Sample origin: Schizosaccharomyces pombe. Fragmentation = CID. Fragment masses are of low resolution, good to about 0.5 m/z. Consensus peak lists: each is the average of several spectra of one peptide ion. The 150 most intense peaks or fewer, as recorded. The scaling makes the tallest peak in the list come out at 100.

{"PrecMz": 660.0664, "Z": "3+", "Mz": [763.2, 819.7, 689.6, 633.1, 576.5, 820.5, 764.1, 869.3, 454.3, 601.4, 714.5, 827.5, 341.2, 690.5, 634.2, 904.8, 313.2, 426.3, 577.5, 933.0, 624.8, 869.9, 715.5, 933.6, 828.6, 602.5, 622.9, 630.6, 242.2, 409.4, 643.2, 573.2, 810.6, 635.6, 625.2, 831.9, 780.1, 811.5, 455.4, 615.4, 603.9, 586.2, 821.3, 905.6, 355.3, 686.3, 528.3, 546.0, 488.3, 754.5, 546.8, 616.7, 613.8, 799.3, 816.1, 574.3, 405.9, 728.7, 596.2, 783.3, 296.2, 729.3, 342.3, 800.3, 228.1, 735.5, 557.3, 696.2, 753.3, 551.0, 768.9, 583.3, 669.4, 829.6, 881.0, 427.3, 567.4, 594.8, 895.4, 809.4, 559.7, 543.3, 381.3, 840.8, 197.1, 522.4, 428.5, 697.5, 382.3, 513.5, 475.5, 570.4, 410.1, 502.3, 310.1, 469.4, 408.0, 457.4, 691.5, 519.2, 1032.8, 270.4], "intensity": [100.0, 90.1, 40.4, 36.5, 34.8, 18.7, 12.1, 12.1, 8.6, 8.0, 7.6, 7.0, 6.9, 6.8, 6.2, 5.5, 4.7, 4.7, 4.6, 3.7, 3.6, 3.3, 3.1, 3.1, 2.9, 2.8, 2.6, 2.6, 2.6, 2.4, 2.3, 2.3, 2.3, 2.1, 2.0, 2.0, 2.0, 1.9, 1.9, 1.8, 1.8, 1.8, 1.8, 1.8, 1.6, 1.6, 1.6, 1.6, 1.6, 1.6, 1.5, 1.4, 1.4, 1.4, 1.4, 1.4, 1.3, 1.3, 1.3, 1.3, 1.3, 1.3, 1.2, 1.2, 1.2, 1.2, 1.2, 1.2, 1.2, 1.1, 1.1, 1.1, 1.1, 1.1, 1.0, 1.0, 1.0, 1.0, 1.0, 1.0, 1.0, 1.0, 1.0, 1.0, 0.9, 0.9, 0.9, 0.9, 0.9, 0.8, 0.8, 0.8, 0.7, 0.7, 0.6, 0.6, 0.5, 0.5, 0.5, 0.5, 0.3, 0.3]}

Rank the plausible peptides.
LGAVIFILPEDIVAVRPR [0.99]

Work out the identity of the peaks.
* 242.2 = b3
* 313.2 = a4
* 341.2 = b4
* 426.3 = a5
* 454.3 = b5
* 455.4 = b5 13C
* 576.5 = y10^2
* 601.4 = b6
* 602.5 = b6 13C
* 633.1 = y11^2
* 689.6 = y12^2
* 714.5 = b7
* 715.5 = b7 13C
* 763.2 = y13^2
* 819.7 = y14^2
* 827.5 = b8
* 828.6 = b8 13C
* 869.3 = y15^2
* 904.8 = y16^2
* 933.0 = y17^2

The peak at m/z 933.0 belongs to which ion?
The peak at m/z 933.0 is the ion y17^2, which here means the last 17 residues (GAVIFILPEDIVAVRPR), charge 2+.